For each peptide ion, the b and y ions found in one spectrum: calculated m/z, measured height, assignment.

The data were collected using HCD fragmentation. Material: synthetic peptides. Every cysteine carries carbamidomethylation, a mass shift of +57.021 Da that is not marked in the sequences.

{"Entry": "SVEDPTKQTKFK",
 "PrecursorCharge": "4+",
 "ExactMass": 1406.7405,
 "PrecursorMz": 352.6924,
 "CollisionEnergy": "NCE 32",
 "peakList": [[489.293,100,"y8++"],[294.181,82,"y2"],[651.382,64,"y5"],[147.113,61,"y1"],[326.531,52,"y8+++"],[440.766,51,"y7++"],[523.324,49,"y4"],[880.525,43,"y7"],[187.108,42,"b2"],[779.477,39,"y6"],[390.242,24,"y6++"],[422.276,24,"y3"],[546.806,9,"y9++"],[977.578,8,"y8"],[611.327,6,"y10++"],[262.166,3,"y4++"],[431.177,2,"b4"]]}

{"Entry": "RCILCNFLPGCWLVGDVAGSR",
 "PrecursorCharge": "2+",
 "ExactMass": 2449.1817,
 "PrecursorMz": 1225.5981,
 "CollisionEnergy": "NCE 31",
 "peakList": [[489.278,100,"y5"],[1077.533,28,"b8"],[1961.918,26,"b16"],[1373.663,21,"y13"],[175.119,17,"y1"],[661.326,7,"y7"],[964.449,7,"b7"],[390.210,5,"y4"],[1789.870,5,"b14"],[543.307,4,"b4"],[703.338,4,"b5"],[817.381,4,"b6"],[873.479,4,"y9"],[1059.558,4,"y10"],[262.151,3,"y2"],[319.172,3,"y3"],[430.223,3,"b3"],[604.305,3,"y6"],[760.395,3,"y8"],[1391.638,3,"b11"],[1486.747,3,"y14"],[1577.717,3,"b12"],[1690.802,3,"b13"],[789.362,2,"b12++"],[1231.607,2,"b10"],[1633.816,2,"y15"]]}

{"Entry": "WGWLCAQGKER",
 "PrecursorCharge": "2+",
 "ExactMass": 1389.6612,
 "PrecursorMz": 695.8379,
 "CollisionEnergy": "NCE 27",
 "peakList": [[848.404,100,"y7"],[961.488,71,"y8"],[574.287,67,"y9++"],[602.798,57,"y10++"],[430.187,52,"b3"],[688.374,43,"y6"],[489.278,21,"y4"],[244.108,20,"b2"],[617.337,18,"y5"],[175.119,17,"y1"],[543.271,17,"b4"],[1204.589,17,"y10"],[481.248,16,"y8++"],[1147.568,12,"y9"],[304.162,9,"y2"],[1216.557,6,"b10"],[424.706,5,"y7++"],[703.302,5,"b5"],[774.339,5,"b6"],[1087.514,4,"b9"],[432.257,3,"y3"],[902.398,3,"b7"]]}

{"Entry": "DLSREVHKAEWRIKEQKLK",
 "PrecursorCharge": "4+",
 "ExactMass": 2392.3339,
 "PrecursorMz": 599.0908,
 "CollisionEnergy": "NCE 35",
 "peakList": [[147.113,100,"y1"],[483.262,53,"b8++"],[714.920,44,"y11++"],[700.362,38,"b6"],[260.197,35,"y2"],[601.294,32,"b5"],[778.967,26,"y12++"],[712.055,24,"b17+++"],[837.421,24,"b7"],[518.780,21,"b9++"],[614.880,21,"y9++"],[749.750,21,"b18+++"],[229.118,15,"b2"],[419.214,15,"b7++"],[583.302,15,"b10++"],[565.334,12,"y13+++"],[722.415,12,"y17+++"],[472.251,9,"b4"],[519.647,9,"y12+++"],[679.401,9,"y10++"],[598.356,6,"y14+++"],[669.357,6,"b16+++"],[874.981,6,"b14++"],[516.350,3,"y4"],[939.503,3,"b15++"]]}

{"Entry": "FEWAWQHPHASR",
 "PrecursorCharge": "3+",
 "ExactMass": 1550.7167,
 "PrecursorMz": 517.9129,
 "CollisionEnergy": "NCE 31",
 "peakList": [[567.300,100,"y5"],[704.359,43,"y6"],[545.271,35,"y9++"],[638.310,33,"y10++"],[277.118,29,"b2"],[175.119,26,"y1"],[509.752,26,"y8++"],[352.683,16,"y6++"],[832.417,15,"y7"],[333.188,11,"y3"],[470.247,11,"y4"],[284.154,10,"y5++"],[1018.497,8,"y8"],[463.198,7,"b3"],[262.151,6,"y2"],[416.712,6,"y7++"],[702.831,5,"y11++"],[534.235,4,"b4"]]}

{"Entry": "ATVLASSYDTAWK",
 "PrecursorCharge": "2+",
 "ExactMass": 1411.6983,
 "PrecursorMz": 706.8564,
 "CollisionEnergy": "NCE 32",
 "peakList": [[1028.468,100,"y9"],[957.431,67,"y8"],[1141.552,54,"y10"],[870.399,30,"y7"],[147.113,25,"y1"],[333.192,23,"y2"],[272.160,22,"b3"],[505.277,20,"y4"],[173.092,18,"b2"],[385.245,15,"b4"],[620.304,14,"y5"],[783.367,11,"y6"],[1240.621,8,"y11"],[404.229,7,"y3"]]}

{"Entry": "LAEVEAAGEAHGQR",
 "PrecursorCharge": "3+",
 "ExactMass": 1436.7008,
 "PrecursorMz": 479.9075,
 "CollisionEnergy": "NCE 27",
 "peakList": [[627.297,100,"y12++"],[513.242,88,"y10++"],[562.776,77,"y11++"],[185.128,69,"b2"],[662.816,65,"y13++"],[448.720,59,"y9++"],[754.359,47,"y7"],[413.202,35,"y8++"],[825.396,33,"y8"],[314.171,31,"b3"],[896.433,29,"y9"],[377.683,25,"y7++"],[497.258,21,"y4"],[360.199,20,"y3"],[568.295,20,"y5"],[1025.476,19,"y10"],[697.338,9,"y6"],[249.133,4,"y4++"],[284.651,4,"y5++"],[175.119,3,"y1"],[303.178,3,"y2"],[349.172,2,"y6++"],[613.319,2,"b6"],[1124.544,2,"y11"],[542.282,1,"b5"]]}

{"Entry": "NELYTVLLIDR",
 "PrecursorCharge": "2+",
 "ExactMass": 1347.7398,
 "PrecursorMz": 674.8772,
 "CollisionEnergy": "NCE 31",
 "peakList": [[992.578,100,"y8"],[244.093,78,"b2"],[829.514,77,"y7"],[357.177,61,"b3"],[1105.662,48,"y9"],[629.398,39,"y5"],[728.466,27,"y6"],[516.314,20,"y4"],[175.119,18,"y1"],[403.230,12,"y3"],[290.146,6,"y2"],[520.240,3,"b4"],[621.288,2,"b5"]]}